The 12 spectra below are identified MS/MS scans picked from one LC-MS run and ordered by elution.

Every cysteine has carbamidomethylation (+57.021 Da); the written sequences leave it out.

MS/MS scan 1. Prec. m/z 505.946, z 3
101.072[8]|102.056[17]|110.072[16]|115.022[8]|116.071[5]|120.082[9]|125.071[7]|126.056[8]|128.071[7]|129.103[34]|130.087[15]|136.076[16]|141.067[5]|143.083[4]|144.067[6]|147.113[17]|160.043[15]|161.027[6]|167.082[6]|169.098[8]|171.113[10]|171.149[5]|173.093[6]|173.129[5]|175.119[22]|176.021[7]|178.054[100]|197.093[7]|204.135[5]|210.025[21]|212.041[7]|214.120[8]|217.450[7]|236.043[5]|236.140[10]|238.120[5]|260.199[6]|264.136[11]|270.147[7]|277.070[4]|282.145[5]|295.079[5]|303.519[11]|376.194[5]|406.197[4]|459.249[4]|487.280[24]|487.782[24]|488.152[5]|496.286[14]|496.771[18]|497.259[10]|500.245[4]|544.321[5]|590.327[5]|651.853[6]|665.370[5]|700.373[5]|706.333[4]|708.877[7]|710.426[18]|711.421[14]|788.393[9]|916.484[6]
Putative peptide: VNSTVVKEDNAAIR (0.90)
Marked peaks:
* 102.056 = Imm-E
* 175.119 = y1
* 197.093 = b2-NH3
* 214.120 = b2
* 544.321 = y5
* 651.853 = y12++
* 700.373 = y13-NH3++
* 708.877 = y13++
* 710.426 = b7-H2O
* 788.393 = y7
* 916.484 = y8

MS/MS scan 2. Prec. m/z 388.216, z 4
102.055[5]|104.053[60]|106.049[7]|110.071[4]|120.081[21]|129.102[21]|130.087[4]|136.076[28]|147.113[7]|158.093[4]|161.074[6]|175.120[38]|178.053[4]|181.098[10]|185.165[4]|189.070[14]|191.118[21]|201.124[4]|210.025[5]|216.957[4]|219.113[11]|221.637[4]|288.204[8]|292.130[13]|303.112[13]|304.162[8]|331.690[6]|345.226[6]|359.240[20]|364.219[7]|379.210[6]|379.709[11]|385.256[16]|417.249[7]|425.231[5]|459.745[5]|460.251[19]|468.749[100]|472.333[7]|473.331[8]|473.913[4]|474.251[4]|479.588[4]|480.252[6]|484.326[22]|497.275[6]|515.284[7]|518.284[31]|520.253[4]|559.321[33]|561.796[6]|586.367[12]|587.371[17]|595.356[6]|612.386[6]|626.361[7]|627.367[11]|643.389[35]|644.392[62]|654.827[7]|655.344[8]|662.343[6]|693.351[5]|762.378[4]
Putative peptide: LKDASVSRFEIER (0.99)
Marked peaks:
* 102.055 = Imm-E
* 120.081 = Imm-F
* 158.093 = y1-NH3
* 175.120 = y1
* 304.162 = y2
* 417.249 = y3
* 425.231 = y6++
* 459.745 = y7-H2O++
* 468.749 = y7++
* 479.588 = y12+++
* 497.275 = b5-H2O
* 515.284 = b5
* 518.284 = y8++
* 520.253 = internal SRFE
* 561.796 = y9++
* 654.827 = y11++
* 693.351 = y5

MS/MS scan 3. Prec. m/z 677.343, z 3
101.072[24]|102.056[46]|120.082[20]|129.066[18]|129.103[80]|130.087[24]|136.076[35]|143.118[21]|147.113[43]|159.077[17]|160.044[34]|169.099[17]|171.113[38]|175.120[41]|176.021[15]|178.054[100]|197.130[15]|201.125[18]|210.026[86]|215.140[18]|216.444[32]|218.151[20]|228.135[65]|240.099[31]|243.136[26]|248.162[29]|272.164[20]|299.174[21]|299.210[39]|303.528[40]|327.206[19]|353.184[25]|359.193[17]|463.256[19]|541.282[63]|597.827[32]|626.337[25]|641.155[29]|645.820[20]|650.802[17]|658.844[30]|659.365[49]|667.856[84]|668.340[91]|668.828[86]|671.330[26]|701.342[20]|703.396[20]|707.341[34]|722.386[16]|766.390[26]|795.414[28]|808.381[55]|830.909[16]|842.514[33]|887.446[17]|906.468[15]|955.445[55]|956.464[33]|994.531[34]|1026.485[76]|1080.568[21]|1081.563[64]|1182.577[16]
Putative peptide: QQLELQNTNEELEDKAK (0.90)
Marked peaks:
* 101.072 = a1
* 102.056 = Imm-E
* 129.103 = y1-H2O
* 130.087 = y1-NH3
* 147.113 = y1
* 201.125 = y2-NH3
* 218.151 = y2
* 240.099 = b2-NH3
* 353.184 = b3-NH3
* 645.820 = y11++
* 671.330 = precursor-H2O+++
* 701.342 = y12-NH3++
* 703.396 = y6
* 722.386 = b6-H2O
* 766.390 = y13++
* 830.909 = y14++
* 887.446 = y15++

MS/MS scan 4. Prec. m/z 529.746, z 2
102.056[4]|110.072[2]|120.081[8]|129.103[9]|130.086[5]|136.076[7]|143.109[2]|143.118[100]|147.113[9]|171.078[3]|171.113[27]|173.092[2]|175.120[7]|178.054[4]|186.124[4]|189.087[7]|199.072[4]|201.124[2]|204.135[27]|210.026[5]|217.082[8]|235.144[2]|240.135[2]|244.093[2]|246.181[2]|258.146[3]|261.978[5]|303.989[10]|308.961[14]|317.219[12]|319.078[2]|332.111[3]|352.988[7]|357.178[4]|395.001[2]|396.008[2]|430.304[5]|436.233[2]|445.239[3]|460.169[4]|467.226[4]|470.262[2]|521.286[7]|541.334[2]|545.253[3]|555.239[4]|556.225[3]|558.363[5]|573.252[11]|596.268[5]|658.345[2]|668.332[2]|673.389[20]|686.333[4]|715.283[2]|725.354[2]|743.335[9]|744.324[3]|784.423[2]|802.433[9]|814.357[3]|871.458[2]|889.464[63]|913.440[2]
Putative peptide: ESVFEYER (0.90)
Marked peaks:
* 102.056 = a1
* 120.081 = Imm-F
* 136.076 = Imm-Y
* 175.120 = y1
* 189.087 = a2
* 199.072 = b2-H2O
* 217.082 = b2
* 467.226 = y3
* 596.268 = y4
* 743.335 = y5

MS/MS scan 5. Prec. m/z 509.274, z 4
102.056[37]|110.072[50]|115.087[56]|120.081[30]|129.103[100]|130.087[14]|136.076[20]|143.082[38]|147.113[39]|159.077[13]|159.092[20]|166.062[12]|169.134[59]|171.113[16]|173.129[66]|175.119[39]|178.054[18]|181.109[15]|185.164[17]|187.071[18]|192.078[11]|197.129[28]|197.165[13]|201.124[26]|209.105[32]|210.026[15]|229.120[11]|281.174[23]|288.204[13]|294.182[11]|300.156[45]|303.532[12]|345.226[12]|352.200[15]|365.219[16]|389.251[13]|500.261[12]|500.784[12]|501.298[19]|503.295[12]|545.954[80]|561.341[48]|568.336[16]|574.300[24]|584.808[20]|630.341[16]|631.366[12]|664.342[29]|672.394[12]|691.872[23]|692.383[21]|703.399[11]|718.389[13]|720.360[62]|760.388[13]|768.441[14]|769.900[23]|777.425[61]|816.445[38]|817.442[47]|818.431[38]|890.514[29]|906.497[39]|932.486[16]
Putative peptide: ADLVPVGDDQKQHLELTR (0.99)
Marked peaks:
* 102.056 = Imm-E
* 110.072 = Imm-H
* 159.077 = a2
* 175.119 = y1
* 187.071 = b2
* 300.156 = b3
* 389.251 = y3
* 545.954 = y14+++
* 720.360 = y12++
* 768.441 = y6
* 769.900 = y13++
* 818.431 = y14++

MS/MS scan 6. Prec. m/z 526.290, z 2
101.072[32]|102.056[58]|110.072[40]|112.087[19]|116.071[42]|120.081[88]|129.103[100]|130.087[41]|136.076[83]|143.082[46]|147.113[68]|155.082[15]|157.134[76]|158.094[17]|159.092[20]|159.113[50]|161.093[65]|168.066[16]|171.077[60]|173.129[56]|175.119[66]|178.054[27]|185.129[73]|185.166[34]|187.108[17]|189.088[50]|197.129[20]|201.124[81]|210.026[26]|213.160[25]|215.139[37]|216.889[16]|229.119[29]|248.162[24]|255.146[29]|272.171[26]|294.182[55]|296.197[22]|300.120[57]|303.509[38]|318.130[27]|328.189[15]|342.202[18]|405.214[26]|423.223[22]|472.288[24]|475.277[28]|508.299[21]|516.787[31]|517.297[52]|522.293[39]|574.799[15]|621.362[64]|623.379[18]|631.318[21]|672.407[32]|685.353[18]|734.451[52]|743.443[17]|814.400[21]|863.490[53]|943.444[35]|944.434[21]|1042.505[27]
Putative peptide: STEIVVEFK (0.99)
Marked peaks:
* 102.056 = Imm-E
* 120.081 = Imm-F
* 129.103 = y1-H2O
* 130.087 = y1-NH3
* 147.113 = y1
* 161.093 = a2
* 171.077 = b2-H2O
* 189.088 = b2
* 294.182 = y2
* 300.120 = b3-H2O
* 318.130 = b3
* 328.189 = internal VVE
* 342.202 = internal EIV
* 405.214 = y3-H2O
* 423.223 = y3
* 522.293 = y4
* 621.362 = y5
* 734.451 = y6
* 863.490 = y7

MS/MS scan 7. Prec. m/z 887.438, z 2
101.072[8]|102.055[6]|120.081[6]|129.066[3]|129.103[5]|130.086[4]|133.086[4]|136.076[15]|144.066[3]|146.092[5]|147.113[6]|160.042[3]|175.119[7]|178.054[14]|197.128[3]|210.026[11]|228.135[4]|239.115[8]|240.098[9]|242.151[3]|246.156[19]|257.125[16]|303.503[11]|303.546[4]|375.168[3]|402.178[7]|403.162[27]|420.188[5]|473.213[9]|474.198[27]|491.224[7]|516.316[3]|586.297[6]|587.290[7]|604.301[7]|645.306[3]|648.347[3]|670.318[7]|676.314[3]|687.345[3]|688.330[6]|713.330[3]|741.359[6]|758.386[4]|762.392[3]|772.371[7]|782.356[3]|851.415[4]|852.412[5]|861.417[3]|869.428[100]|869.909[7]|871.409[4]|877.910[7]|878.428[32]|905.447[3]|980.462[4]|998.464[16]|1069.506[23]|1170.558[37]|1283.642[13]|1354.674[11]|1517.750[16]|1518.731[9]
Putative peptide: QQYALTAEPPAGWDAR (0.99)
Marked peaks:
* 101.072 = a1
* 102.055 = Imm-E
* 129.066 = internal AG
* 136.076 = Imm-Y
* 175.119 = y1
* 239.115 = b2-H2O
* 240.098 = b2-NH3
* 246.156 = y2
* 257.125 = b2
* 402.178 = b3-H2O
* 403.162 = b3-NH3
* 420.188 = b3
* 473.213 = b4-H2O
* 474.198 = b4-NH3
* 491.224 = b4
* 586.297 = b5-H2O
* 587.290 = b5-NH3
* 604.301 = b5
* 687.345 = b6-H2O
* 688.330 = b6-NH3
* 758.386 = b7-H2O
* 772.371 = y7
* 851.415 = y8-H2O
* 852.412 = y8-NH3
* 869.428 = y8
* 878.428 = precursor-H2O++
* 905.447 = b8
* 980.462 = y9-H2O
* 998.464 = y9
* 1069.506 = y10
* 1170.558 = b11
* 1283.642 = y12
* 1354.674 = y13
* 1517.750 = y14

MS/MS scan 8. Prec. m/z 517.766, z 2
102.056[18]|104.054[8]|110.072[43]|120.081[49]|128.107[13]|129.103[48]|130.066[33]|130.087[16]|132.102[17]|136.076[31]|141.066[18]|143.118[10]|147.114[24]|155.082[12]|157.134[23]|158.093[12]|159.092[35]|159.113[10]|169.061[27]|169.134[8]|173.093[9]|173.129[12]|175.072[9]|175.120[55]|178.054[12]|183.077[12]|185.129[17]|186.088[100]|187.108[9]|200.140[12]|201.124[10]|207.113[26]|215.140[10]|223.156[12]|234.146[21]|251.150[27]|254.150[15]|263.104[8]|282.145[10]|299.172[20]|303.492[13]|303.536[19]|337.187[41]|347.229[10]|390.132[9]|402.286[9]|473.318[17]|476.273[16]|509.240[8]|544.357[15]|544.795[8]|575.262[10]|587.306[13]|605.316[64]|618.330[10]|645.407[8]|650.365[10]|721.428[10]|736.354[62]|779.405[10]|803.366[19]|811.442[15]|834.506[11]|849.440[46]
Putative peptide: ANLMEELSK (0.99)
Marked peaks:
* 102.056 = Imm-E
* 104.054 = Imm-M
* 129.103 = y1-H2O
* 130.087 = y1-NH3
* 147.114 = y1
* 158.093 = a2
* 169.061 = b2-NH3
* 186.088 = b2
* 234.146 = y2
* 282.145 = b3-NH3
* 299.172 = b3
* 347.229 = y3
* 390.132 = internal MEE
* 476.273 = y4
* 587.306 = y5-H2O
* 605.316 = y5
* 736.354 = y6
* 849.440 = y7

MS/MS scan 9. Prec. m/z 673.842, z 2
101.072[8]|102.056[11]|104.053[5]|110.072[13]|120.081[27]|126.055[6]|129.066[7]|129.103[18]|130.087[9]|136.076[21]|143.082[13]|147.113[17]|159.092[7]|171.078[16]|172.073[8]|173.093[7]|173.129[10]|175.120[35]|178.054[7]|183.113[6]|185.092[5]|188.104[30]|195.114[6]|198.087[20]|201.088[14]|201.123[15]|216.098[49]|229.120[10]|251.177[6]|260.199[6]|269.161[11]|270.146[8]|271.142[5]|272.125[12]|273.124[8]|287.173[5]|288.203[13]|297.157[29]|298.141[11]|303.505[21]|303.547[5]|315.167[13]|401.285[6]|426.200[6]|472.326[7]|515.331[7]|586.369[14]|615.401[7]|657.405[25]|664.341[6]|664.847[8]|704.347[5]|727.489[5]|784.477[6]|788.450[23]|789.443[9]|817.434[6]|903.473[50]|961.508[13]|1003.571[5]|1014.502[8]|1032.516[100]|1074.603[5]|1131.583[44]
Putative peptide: NTVEDMANAIIR (0.99)
Marked peaks:
* 102.056 = Imm-E
* 104.053 = Imm-M
* 173.129 = internal TV-CO
* 175.120 = y1
* 183.113 = internal TV-H2O
* 188.104 = a2
* 198.087 = b2-H2O
* 201.123 = internal TV
* 216.098 = b2
* 229.120 = internal VE
* 287.173 = a3
* 288.203 = y2
* 297.157 = b3-H2O
* 298.141 = b3-NH3
* 315.167 = b3
* 401.285 = y3
* 426.200 = b4-H2O
* 472.326 = y4
* 586.369 = y5
* 657.405 = y6
* 788.450 = y7
* 903.473 = y8
* 1014.502 = y9-H2O
* 1032.516 = y9
* 1131.583 = y10

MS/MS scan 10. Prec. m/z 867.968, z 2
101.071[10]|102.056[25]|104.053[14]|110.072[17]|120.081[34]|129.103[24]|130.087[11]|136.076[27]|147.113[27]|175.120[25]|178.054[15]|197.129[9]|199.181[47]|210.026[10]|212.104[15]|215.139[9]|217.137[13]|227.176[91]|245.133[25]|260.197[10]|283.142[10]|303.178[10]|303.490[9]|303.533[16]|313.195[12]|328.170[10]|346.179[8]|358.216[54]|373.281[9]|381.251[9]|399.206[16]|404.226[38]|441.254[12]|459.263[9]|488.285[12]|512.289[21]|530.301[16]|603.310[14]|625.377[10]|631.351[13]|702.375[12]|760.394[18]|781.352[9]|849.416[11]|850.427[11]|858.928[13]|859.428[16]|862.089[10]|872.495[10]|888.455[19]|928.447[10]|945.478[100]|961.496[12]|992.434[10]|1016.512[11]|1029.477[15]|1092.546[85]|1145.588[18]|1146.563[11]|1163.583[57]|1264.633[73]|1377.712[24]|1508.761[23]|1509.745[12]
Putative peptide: IIMLTAFGQENITQR (0.99)
Marked peaks:
* 101.071 = Imm-Q
* 102.056 = Imm-E
* 104.053 = Imm-M
* 120.081 = Imm-F
* 175.120 = y1
* 197.129 = internal LT-H2O
* 199.181 = a2
* 215.139 = internal LT
* 217.137 = internal IM-CO
* 227.176 = b2
* 245.133 = internal IM
* 303.178 = y2
* 328.170 = internal MLT-H2O
* 346.179 = internal MLT
* 358.216 = b3
* 404.226 = y3
* 459.263 = internal IMLT
* 625.377 = b6-H2O
* 631.351 = y5
* 760.394 = y6
* 888.455 = y7
* 928.447 = y8-NH3
* 945.478 = y8
* 1092.546 = y9
* 1146.563 = y10-NH3
* 1163.583 = y10
* 1264.633 = y11
* 1377.712 = y12
* 1508.761 = y13

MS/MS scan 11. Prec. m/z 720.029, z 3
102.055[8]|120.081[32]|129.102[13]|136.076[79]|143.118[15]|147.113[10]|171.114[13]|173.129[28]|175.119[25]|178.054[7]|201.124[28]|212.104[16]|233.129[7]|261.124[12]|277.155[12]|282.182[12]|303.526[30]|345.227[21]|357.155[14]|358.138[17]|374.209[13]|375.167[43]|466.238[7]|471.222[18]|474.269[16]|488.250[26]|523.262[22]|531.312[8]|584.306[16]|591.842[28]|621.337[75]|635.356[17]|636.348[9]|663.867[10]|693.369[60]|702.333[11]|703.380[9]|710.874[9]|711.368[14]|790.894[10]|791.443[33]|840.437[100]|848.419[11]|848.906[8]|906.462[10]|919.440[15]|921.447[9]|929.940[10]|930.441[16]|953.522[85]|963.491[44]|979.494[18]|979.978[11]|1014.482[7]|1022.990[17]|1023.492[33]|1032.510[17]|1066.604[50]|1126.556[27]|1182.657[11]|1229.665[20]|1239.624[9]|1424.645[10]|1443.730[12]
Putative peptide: ISVYDHGFLYGDGIFEGIR (0.99)
Marked peaks:
* 102.055 = Imm-E
* 120.081 = Imm-F
* 136.076 = Imm-Y
* 143.118 = internal GI-CO
* 171.114 = internal GI
* 173.129 = a2
* 175.119 = y1
* 201.124 = b2
* 277.155 = internal LY
* 282.182 = b3-H2O
* 345.227 = y3
* 474.269 = y4
* 621.337 = y5
* 790.894 = y14++
* 791.443 = y7
* 848.419 = y15++
* 906.462 = y8
* 919.440 = b8
* 929.940 = y16++
* 930.441 = y16++ isotope
* 963.491 = y9
* 979.494 = y17++
* 1014.482 = y18-NH3++
* 1022.990 = y18++
* 1023.492 = y18++ isotope
* 1032.510 = b9
* 1126.556 = y10
* 1239.624 = y11
* 1424.645 = b13
* 1443.730 = y13

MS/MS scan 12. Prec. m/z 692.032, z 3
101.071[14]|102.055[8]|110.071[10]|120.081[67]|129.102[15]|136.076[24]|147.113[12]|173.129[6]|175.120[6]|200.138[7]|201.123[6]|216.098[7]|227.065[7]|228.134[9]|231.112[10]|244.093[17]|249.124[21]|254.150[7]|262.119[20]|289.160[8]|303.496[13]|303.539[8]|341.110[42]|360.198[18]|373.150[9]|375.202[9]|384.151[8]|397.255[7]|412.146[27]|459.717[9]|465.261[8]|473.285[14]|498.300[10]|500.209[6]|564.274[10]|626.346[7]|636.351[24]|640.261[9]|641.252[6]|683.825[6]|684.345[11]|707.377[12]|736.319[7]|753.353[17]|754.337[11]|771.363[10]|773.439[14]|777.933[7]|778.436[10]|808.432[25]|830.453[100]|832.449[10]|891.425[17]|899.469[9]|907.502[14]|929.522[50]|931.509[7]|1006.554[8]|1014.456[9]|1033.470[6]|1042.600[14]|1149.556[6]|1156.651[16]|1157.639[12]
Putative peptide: QDNAAGTLFNLVGFQTHLK (0.99)
Marked peaks:
* 101.071 = a1
* 110.071 = Imm-H
* 120.081 = Imm-F
* 129.102 = y1-H2O
* 147.113 = y1
* 200.138 = internal NL-CO
* 216.098 = a2
* 227.065 = b2-NH3
* 228.134 = internal NL
* 244.093 = b2
* 262.119 = internal FN
* 341.110 = b3-NH3
* 375.202 = internal LFN
* 397.255 = y3
* 412.146 = b4-NH3
* 465.261 = y8++
* 498.300 = y4
* 500.209 = b5
* 640.261 = b7-H2O
* 641.252 = b7-NH3
* 753.353 = b8-H2O
* 754.337 = b8-NH3
* 771.363 = b8
* 773.439 = y6
* 830.453 = y7
* 929.522 = y8
* 1014.456 = b10-H2O
* 1042.600 = y9
* 1156.651 = y10

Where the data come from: Species: Cohnella sp. Conditions of this sample: strain: 56 VKM B-36720; genome: JAZDQE000000000; material: culture supernatant (secretome); extract: in-gel tryptic digest. Proteins were subjected to digestion with trypsin. Tandem mass spectra were obtained on Q Exactive HF by means of HCD fragmentation.